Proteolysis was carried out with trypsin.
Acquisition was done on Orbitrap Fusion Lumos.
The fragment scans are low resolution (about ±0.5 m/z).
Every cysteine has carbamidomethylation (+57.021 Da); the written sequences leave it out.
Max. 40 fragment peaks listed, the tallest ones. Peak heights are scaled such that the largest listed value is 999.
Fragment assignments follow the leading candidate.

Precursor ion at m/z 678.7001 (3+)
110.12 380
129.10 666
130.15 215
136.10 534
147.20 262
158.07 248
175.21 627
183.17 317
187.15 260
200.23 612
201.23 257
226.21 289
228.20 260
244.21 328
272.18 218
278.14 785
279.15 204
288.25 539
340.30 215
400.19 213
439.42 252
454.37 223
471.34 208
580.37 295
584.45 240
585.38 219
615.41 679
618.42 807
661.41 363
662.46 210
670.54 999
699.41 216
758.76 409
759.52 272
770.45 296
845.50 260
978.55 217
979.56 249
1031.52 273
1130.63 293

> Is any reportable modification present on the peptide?
No.

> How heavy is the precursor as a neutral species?
M = (m/z − 1.00728) × 3 = 2033.078 Da.

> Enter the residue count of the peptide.
Number of residues: 18.

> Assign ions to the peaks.
175.21 -> y1 | 400.19 -> y3 | 471.34 -> y4 | 584.45 -> y5 | 699.41 -> y6 | 770.45 -> y7 | 978.55 -> y9 | 758.76 -> y14(2+) | 278.14 -> b2 | 158.07 -> y1-NH3 | 454.37 -> y8(2+) or y4-NH3 | 110.12 -> H immonium | 136.10 -> Y immonium

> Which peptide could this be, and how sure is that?
YNIKPQNVVAHADIAPQR
ID confidence: near certain
Other candidates: none found

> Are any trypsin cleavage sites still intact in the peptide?
No missed sites.